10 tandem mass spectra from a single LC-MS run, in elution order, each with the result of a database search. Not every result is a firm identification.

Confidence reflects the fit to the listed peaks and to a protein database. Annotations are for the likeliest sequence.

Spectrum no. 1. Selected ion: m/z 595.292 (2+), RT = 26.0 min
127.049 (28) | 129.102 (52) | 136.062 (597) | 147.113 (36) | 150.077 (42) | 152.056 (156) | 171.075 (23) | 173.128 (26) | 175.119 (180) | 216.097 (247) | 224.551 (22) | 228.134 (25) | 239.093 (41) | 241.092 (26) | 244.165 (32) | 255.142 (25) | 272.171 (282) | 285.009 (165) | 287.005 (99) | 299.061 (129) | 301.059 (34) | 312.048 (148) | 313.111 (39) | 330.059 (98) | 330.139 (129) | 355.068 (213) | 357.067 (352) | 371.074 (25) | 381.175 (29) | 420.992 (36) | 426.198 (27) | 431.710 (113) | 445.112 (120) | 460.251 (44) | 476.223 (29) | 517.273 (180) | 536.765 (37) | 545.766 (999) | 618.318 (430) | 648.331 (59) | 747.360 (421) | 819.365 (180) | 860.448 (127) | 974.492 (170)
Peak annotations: y1 +R at 175.119, y4 +PST at 460.251, y5 +G at 517.273, y6 +T at 618.318, y7 +E at 747.360, y8 +L at 860.448, y9 +N at 974.492, b2 +TN at 216.097, b3 +N at 330.139, b3-NH3 at 313.111, b4-NH3 at 426.198
Possible identities:
* TNNLETGPSTR | 99%
Matched intensity: 32% | Precursor neutral mass: 1188.569 Da

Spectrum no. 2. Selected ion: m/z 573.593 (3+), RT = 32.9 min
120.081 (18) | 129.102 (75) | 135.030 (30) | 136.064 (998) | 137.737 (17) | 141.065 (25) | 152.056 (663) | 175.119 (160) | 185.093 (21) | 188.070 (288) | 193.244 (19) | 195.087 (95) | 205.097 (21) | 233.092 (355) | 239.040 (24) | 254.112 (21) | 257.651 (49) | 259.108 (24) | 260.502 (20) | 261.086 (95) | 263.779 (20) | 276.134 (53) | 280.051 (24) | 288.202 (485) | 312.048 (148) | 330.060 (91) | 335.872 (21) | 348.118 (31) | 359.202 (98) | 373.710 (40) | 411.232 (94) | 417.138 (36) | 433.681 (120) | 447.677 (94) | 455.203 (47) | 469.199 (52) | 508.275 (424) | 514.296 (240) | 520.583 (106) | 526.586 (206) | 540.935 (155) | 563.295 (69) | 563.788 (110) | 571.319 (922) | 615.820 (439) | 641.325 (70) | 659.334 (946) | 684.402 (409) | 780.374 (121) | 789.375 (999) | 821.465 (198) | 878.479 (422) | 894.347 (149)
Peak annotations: y1 +R at 175.119, y2 +L at 288.202, y4 +PE at 514.296, y4 2+ at 257.651, y5 +G at 571.319, y6 +L at 684.402, y7 +H at 821.465, y7 2+ at 411.232, y8 +G at 878.479, y9 2+ +H at 508.275, y11 2+ +SQ at 615.820, y12 2+ +S at 659.334, b2 +AS[+79.9663] at 239.040, y10-H2O 2+ at 563.295, y10-NH3 2+ at 563.788, b2-H3PO4 at 141.065, b9-H3PO4 2+ at 469.199, precursor-H3PO4 3+ at 540.935, internal HG at 195.087
Possible identities:
* AS[+79.9663]YSSQHGHLGPELR | 99%
Matched intensity: 51% | Precursor neutral mass: 1717.757 Da

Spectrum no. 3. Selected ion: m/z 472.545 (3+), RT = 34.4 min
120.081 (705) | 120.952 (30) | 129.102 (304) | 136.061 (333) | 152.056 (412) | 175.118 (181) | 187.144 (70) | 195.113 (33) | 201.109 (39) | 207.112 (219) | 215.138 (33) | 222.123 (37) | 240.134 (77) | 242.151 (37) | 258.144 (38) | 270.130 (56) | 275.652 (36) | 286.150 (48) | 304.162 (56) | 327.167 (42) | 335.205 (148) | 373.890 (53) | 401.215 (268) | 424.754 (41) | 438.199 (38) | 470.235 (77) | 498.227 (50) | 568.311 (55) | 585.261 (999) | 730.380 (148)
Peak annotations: y1 +R at 175.118, y2 +E at 304.162, y3 +P at 401.215, y3 2+ at 201.109, b2 +EK at 258.144, y2-H2O at 286.150, y4-H3PO4 at 470.235, y5-H3PO4 at 585.261, b2-H2O at 240.134, b5-H2O at 568.311, internal LQ at 242.151, immonium F at 120.081
Possible identities:
* EKLQSFDS[+79.9663]PER | 99%
Matched intensity: 55% | Precursor neutral mass: 1414.613 Da

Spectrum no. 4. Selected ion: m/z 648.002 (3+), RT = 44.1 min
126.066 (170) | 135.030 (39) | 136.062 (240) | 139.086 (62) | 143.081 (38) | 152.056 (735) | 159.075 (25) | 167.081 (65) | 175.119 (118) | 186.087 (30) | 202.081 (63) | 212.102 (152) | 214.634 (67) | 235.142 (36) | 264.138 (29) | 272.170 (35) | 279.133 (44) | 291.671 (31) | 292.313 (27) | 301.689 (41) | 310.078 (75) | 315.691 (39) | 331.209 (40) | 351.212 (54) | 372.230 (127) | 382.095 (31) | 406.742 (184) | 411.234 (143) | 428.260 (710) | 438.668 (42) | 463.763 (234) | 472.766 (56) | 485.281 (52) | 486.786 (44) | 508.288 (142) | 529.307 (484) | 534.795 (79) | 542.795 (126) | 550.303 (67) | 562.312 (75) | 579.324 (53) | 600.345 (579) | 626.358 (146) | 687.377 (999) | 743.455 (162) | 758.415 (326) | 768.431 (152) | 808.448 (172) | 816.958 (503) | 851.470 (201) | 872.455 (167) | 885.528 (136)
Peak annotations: y1 +R at 175.119, y3 +VG at 331.209, y4 +P at 428.260, y4 2+ at 214.634, y5 +T at 529.307, y6 +A at 600.345, y7 +S at 687.377, y8 +A at 758.415, y9 +N at 872.455, y15 2+ at 768.431, y16 2+ +P at 816.958, b2 +AA at 143.081, b3 +S[+79.9663] at 310.078, y4-NH3 at 411.234, y6-H2O 2+ at 291.671, y16-NH3 2+ at 808.448, y17-H3PO4 2+ at 851.470, b3-H3PO4 at 212.102, b6-H3PO4 at 562.312, b9-H3PO4 at 885.528, b10-H3PO4 2+ at 486.786, b12-H3PO4 2+ at 579.324, internal AS at 159.075, internal NA at 186.087, internal SN at 202.081, internal PPR at 351.212
Possible identities:
* AAS[+79.9663]PPRPLLSNASATPVGR | 99%
Matched intensity: 64% | Precursor neutral mass: 1940.984 Da

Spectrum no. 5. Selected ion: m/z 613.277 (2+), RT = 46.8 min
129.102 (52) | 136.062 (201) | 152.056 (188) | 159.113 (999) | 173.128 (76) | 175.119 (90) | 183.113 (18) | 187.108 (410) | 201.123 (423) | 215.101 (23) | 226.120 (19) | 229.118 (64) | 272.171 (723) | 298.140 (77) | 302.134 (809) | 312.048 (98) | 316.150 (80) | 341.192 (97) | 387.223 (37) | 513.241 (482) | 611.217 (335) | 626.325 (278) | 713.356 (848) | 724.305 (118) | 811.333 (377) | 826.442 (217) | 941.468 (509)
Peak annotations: y1 +R at 175.119, y2 +P at 272.171, y5 +GDS[+79.9663] at 611.217, y6 +L at 724.305, y7 +S at 811.333, b2 +SV at 187.108, b3 +D at 302.134, y3-H3PO4 at 341.192, y5-H3PO4 at 513.241, y6-H3PO4 at 626.325, y7-H3PO4 at 713.356, y8-H3PO4 at 826.442, y9-H3PO4 at 941.468, a2 at 159.113, internal IS-CO at 173.128, internal IS-H2O at 183.113, internal IS at 201.123, internal VD at 215.101, internal DI at 229.118, internal DIS-H2O at 298.140, internal DIS at 316.150
Possible identities:
* SVDISLGDS[+79.9663]PR | 99%
Matched intensity: 92% | Precursor neutral mass: 1224.539 Da

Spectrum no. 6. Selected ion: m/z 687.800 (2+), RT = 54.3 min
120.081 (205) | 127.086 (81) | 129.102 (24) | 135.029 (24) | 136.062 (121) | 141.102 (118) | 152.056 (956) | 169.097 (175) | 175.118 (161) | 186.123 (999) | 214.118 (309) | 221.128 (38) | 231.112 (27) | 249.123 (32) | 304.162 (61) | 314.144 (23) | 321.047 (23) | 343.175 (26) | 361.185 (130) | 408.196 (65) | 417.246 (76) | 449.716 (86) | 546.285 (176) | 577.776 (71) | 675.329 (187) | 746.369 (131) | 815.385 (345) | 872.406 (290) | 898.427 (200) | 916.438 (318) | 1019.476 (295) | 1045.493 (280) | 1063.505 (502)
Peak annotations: y1 +R at 175.118, y2 +E at 304.162, y3 +L at 417.246, y4 +E at 546.285, y5 +E at 675.329, y6 +A at 746.369, b2 +NV at 214.118, b3 +F at 361.185, y7-H3PO4 at 815.385, y7-H3PO4 2+ at 408.196, y8-H3PO4 at 916.438, y9-H3PO4 at 1063.505, b3-H2O at 343.175, a2 at 186.123, internal FT-CO at 221.128, internal FT-H2O at 231.112, internal FT at 249.123, immonium F at 120.081
Possible identities:
* NVFTS[+79.9663]AEELER | 98%
Matched intensity: 58% | Precursor neutral mass: 1373.585 Da

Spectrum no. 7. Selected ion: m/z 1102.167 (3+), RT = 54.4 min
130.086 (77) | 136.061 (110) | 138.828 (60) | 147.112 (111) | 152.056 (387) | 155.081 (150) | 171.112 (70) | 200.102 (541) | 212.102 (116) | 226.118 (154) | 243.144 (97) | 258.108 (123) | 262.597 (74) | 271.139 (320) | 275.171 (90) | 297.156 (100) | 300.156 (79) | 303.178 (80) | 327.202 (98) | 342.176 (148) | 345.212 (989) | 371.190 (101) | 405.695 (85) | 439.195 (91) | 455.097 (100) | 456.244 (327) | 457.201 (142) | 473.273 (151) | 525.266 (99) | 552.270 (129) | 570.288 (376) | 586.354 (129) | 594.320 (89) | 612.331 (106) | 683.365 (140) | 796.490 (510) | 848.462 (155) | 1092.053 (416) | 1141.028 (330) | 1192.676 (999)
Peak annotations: y1 +K at 147.112, y3 +PT at 345.212, y4 +Q at 473.273, y5 +L at 586.354, y7 +PL at 796.490, y22 2+ at 1141.028, b3 +GAA at 200.102, b4 +A at 271.139, b5 +A at 342.176, b6 +D at 457.201, b7 +L at 570.288, b8 +L at 683.365, y1-NH3 at 130.086, y3-H2O at 327.202, y4-NH3 at 456.244, b6-H2O at 439.195, b7-H2O at 552.270, a4 at 243.144, internal PG at 155.081, internal PGG at 212.102, internal QP at 226.118, internal AAD at 258.108, internal ADL at 300.156, internal AADL at 371.190
Possible identities:
* GAAAADLLSSS[+79.9663]PESQHGGTQS[+79.9663]PGGGQPLLQPTK | 55%
* GAAAADLLS[+79.9663]SSPESQHGGTQS[+79.9663]PGGGQPLLQPTK | 10%
* GAAAADLLSS[+79.9663]SPESQHGGTQS[+79.9663]PGGGQPLLQPTK | 10%
* GAAAADLLSSS[+79.9663]PESQHGGT[+79.9663]QSPGGGQPLLQPTK | 5%
The site of the modification is ambiguous.
Precursor neutral mass: 3303.479 Da

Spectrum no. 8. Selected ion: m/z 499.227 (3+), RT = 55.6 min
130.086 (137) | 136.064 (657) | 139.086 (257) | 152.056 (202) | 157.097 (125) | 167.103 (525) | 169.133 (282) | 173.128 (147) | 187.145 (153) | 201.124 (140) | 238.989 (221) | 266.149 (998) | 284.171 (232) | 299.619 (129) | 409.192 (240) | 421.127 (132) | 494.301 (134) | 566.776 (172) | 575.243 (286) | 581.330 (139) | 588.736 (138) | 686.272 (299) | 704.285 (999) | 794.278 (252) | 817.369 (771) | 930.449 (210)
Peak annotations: y2 +HK at 284.171, y4 +C[+57.0215]M at 575.243, y5 +E at 704.285, y6 +L at 817.369, y6 2+ at 409.192, y7 +L at 930.449, y9 2+ +TT at 566.776, y1-NH3 at 130.086, y5-H2O at 686.272, b3-H3PO4 at 266.149, b6-H3PO4 at 581.330, internal VT-CO at 173.128, internal VT at 201.124
Possible identities:
* S[+79.9663]PVTTLLEC[+57.0215]MHK | 99%
Matched intensity: 60% | Precursor neutral mass: 1494.659 Da

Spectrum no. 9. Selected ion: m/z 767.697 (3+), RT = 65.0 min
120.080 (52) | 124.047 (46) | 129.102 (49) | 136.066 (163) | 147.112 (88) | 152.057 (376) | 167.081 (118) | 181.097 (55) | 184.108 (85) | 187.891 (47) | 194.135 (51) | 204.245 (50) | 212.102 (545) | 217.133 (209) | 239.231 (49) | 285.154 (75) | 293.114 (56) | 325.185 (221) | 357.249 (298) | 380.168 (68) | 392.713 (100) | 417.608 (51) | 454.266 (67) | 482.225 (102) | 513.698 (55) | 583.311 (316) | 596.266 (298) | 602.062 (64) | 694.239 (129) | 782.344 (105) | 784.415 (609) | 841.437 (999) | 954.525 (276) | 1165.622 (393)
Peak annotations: y1 +K at 147.112, y3 +PL at 357.249, y7 at 784.415, y7 2+ at 392.713, y8 +G at 841.437, y9 +L at 954.525, y11 +PN at 1165.622, y11 2+ at 583.311, b6 at 694.239, y1-H2O at 129.102, y4-NH3 at 454.266, b2-H3PO4 at 167.081, b5-H3PO4 at 482.225, b6-H3PO4 at 596.266, internal NP-CO at 184.108, internal NP at 212.102, internal NLG at 285.154, internal PNL at 325.185, immonium F at 120.080
Possible identities:
* S[+79.9663]PSLDNPTPFPNLGPSENPLK | 85%
Matched intensity: 77% | Precursor neutral mass: 2300.069 Da

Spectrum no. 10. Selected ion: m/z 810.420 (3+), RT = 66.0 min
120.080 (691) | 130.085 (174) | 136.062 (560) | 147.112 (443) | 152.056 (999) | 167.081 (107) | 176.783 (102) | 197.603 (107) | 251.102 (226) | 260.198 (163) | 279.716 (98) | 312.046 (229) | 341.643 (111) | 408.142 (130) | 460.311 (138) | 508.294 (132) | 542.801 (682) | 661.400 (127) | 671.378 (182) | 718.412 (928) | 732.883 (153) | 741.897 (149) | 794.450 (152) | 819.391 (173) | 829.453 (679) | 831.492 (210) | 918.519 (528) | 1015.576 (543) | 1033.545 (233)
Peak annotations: y1 +K at 147.112, y2 +L at 260.198, y4 +SI at 460.311, y6 +NS at 661.400, y7 +G at 718.412, y8 +L at 831.492, y9 +S at 918.519, y10 +P at 1015.576, y10 2+ at 508.294, b6 at 671.378, b8 +SA at 829.453, b10 +FG at 1033.545, y1-NH3 at 130.085, y11-H3PO4 2+ at 542.801, immonium F at 120.080
Possible identities:
* KPAFNLSAFGTLS[+79.9663]PSLGNSSILK | 85%
* KPAFNLSAFGT[+79.9663]LSPSLGNSSILK | 10%
The site of the modification is ambiguous.
Matched intensity: 64% | Precursor neutral mass: 2428.238 Da

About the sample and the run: The sample was sourced from Homo sapiens. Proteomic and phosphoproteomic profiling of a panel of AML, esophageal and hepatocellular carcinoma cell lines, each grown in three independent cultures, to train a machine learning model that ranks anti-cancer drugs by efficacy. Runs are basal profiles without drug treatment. The sample: material: cancer cell line. Cleavage enzyme: trypsin. Acquisition instrument: Q Exactive Plus.